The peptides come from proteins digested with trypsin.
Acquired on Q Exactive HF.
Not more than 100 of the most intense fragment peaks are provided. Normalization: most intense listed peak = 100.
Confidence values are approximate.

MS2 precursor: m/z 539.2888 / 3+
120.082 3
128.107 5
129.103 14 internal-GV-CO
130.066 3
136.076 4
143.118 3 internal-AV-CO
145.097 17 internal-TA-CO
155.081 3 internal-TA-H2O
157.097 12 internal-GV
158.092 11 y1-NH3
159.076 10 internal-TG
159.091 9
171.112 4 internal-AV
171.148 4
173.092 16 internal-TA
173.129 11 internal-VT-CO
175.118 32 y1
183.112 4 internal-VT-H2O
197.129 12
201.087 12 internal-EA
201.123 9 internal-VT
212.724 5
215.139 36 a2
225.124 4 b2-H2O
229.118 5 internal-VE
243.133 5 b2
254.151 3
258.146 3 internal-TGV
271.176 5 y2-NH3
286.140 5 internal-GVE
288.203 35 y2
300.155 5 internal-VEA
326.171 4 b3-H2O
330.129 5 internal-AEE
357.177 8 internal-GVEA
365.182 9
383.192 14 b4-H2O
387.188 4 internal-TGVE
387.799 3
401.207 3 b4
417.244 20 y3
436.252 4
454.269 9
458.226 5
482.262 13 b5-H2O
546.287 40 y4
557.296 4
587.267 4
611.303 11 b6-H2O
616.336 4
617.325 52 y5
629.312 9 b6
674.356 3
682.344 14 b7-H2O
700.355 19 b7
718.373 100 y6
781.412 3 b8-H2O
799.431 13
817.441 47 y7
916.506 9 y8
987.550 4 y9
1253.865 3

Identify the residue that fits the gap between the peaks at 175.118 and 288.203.
Measured gap 113.085 versus residue mass 113.084: a match to leucine or isoleucine (L/I).

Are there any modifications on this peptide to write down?
No, there is none to report.

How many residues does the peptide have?
15 residues long.

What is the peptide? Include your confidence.
ELTGVEAVVTAEEIR (confidence 0.99)

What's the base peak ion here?
m/z 718.373 is assigned as y6, that is, the last 6 residues (TAEEIR), charge 1+.

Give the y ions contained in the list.
y1, y2, y3, y4, y5, y6, y7, y8 and y9.